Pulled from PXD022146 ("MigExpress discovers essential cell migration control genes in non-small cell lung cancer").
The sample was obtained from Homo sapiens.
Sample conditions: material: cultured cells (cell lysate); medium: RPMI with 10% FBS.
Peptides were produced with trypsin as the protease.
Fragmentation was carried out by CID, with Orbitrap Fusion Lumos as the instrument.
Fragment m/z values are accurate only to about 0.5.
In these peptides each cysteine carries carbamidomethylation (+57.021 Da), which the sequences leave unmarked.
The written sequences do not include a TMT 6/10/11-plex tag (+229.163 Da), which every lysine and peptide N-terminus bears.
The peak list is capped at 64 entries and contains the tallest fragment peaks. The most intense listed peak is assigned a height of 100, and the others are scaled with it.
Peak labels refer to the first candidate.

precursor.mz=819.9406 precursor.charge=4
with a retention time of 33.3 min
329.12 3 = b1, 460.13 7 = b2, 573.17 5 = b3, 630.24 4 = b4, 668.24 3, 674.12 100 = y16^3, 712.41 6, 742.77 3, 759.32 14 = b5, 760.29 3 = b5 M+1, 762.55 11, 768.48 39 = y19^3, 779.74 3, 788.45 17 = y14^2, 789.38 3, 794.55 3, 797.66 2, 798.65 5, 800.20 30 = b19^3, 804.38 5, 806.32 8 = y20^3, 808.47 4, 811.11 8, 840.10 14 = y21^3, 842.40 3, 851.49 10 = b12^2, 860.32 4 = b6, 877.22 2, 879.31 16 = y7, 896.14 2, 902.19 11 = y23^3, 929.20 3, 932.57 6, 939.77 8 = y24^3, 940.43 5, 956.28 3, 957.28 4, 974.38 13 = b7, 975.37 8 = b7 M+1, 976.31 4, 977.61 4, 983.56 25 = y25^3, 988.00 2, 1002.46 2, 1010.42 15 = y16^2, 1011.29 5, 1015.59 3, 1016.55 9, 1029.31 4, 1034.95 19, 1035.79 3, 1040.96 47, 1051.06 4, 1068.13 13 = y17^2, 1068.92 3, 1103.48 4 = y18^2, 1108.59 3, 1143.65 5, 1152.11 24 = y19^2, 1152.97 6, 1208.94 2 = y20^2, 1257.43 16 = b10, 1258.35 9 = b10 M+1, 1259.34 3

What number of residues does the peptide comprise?
The peptide has 26 residues.

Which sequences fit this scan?
VMLGETNPADSKPGTIRGDFCIQVGR [almost certain]

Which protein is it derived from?
Putative nucleoside diphosphate kinase (NME2P1, O60361), residues 74 to 99 (shared; other genes: 2).

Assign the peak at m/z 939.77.
m/z 939.77 = y24^3; the last 24 residues (LGETNPADSKPGTIRGDFCIQVGR), charge 3+.

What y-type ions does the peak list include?
y7, y14, y16, y17, y18, y19, y20, y21, y23, y24 and y25.